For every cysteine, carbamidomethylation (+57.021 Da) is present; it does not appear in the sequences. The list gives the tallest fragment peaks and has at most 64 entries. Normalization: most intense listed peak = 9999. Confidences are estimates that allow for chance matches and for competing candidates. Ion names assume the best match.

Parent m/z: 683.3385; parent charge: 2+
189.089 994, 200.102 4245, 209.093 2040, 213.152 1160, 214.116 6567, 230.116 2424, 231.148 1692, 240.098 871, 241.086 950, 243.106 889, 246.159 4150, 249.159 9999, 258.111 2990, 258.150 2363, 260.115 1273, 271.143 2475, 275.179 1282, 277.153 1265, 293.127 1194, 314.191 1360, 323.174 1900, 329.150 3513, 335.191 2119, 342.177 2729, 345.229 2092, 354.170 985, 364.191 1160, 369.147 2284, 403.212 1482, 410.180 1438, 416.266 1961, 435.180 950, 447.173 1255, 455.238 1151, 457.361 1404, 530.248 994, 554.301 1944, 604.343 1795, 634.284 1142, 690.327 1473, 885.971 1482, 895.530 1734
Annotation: 246.159 is y2 +AR, 345.229 is y3 +V, 416.266 is y4 +A, 604.343 is y6 +ST, 214.116 is b3 +AAA, 342.177 is b4 +Q, 271.143 is internal AAQ, 329.150 is internal AQE
Plausible peptides:
1) AAAQEQYSTAVAR | very strong, 98%
Modifications: none; Organism: Felis catus

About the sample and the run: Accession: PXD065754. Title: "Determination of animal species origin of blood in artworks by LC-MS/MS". Experimental condition: extract: tryptic peptide digest. The peptides come from proteins digested with trypsin. Mass spectrometer: timsTOF HT.